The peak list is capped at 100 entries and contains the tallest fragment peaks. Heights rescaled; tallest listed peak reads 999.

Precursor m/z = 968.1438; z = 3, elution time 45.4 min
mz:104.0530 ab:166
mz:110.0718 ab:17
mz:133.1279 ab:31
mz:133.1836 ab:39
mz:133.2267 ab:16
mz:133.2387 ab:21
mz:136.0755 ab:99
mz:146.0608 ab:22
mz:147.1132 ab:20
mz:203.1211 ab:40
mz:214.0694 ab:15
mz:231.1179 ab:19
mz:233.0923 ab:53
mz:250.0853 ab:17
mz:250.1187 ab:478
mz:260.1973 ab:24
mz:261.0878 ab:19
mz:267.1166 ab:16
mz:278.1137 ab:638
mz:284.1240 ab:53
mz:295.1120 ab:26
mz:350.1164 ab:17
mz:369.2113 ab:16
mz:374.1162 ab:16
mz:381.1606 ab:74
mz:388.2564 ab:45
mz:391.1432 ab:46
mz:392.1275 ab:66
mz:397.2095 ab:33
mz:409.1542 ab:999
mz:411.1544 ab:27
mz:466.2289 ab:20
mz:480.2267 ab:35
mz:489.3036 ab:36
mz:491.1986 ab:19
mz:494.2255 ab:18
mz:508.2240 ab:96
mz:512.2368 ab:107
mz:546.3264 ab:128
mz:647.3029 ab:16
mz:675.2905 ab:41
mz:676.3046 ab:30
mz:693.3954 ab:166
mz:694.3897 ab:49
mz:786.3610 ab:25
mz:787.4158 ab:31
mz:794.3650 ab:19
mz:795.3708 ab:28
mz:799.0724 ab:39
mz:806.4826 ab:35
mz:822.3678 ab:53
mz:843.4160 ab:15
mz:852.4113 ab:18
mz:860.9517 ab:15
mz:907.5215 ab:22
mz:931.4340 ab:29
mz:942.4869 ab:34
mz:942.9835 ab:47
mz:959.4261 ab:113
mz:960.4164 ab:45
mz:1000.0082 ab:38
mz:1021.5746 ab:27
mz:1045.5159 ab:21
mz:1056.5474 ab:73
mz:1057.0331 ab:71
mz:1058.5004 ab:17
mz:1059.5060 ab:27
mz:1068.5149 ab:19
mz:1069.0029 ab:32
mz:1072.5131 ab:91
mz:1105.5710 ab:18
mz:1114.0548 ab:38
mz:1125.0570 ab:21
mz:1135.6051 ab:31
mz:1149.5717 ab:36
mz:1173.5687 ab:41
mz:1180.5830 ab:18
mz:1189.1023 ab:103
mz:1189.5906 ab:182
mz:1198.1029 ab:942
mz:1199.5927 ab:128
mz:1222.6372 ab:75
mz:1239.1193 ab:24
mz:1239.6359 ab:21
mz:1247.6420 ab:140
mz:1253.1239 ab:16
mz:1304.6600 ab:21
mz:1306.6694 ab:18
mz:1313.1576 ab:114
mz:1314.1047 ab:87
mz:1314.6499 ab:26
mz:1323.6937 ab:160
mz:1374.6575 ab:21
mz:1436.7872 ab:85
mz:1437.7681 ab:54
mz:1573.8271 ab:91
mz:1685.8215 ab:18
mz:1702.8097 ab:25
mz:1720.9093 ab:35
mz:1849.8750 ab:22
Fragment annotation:
- y1, 147.1132
- y2, 260.1973
- y3, 388.2564
- y4, 489.3036
- y5, 546.3264
- y6, 693.3954
- y7, 806.4826
- y8, 907.5215
- y9, 1021.5746
- y10, 1135.6051
- y11, 1222.6372
- y12, 1323.6937
- y13, 1436.7872
- y14, 1573.8271
- y14(2+), 787.4158
- y15, 1720.9093
- y15(2+), 860.9517
- y16(2+), 942.4869
- y17(2+), 1000.0082
- y18(2+), 1056.5474
- y19(2+), 1114.0548
- y20(2+), 1149.5717
- y21(2+), 1198.1029
- y22(2+), 1247.6420
- y23(2+), 1313.1576
- b2, 278.1137
- b3, 409.1542
- b4, 508.2240
- b6, 676.3046
- y12-NH3, 1306.6694
- y21-H2O(2+), 1189.1023
- y21-NH3(2+), 1189.5906
- y22-NH3(2+), 1239.1193
- y23-NH3(2+), 1304.6600
- b2-NH3, 261.0878
- b3-H2O, 391.1432
- b3-NH3, 392.1275
- b4-NH3, 491.1986
- a2, 250.1187
- a3, 381.1606
- a4, 480.2267
- internal MV-CO, 203.1211
- internal MV, 231.1179
- internal YM-CO, 267.1166
- internal PAD, 284.1240
- internal YM, 295.1120
- internal PADL, 397.2095
- internal PADLD, 512.2368
- immonium M, 104.0530
- immonium H, 110.0718
- immonium Y, 136.0755
- y16(2+)+i, 942.9835
Best hit: NYMVPADLDYFHLTSNNTIFGTQIK
Reliability: confident
Calculated mass: 2901.4007 Da; Error: +3.0 ppm; Matched intensity: 79%; Bond coverage: 23 of 24

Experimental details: The study's record names Cellulophaga lytica and Pseudosulfitobacter pseudonitzschiae. The sample: material: cells from agar colonies; medium: RMAR agar (1.2% agar). Digestion of the proteins employed trypsin. Data were collected with HCD fragmentation on Orbitrap Exploris 480.